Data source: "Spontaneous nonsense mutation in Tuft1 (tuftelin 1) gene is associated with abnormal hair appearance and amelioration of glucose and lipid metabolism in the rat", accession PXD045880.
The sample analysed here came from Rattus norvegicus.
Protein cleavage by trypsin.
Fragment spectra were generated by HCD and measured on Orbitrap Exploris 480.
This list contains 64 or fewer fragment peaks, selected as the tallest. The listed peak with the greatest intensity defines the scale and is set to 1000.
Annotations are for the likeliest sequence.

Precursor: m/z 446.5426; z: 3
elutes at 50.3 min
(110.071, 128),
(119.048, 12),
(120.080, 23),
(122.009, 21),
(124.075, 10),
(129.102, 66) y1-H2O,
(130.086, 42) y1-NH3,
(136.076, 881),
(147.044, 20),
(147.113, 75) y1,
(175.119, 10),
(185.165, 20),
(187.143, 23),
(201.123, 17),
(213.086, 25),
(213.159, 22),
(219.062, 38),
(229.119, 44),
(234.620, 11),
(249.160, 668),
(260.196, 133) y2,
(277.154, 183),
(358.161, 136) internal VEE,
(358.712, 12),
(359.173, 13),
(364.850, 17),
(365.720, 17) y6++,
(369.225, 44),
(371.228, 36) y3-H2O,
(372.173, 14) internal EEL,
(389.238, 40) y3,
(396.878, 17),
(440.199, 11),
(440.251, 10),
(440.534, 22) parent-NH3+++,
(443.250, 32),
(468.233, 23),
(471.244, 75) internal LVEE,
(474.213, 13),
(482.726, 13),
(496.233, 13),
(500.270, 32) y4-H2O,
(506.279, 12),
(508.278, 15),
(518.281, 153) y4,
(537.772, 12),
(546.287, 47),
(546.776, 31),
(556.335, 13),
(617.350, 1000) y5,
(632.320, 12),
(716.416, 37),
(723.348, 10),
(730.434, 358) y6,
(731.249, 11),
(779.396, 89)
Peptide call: EEAQC[+45.9877]LVEELK as its M+1 isotope
Assignment confidence: 0.90
Also possible: C[+45.9877]PPDYPIHPPR 0.05
Elemental formula: C55H93N13O21S2 | Intensity explained: 45% | Cleavages seen: 6 of 10 | Measured neutral mass: 1336.606 Da (M+1 peak) | Order taken from the database: E1-C5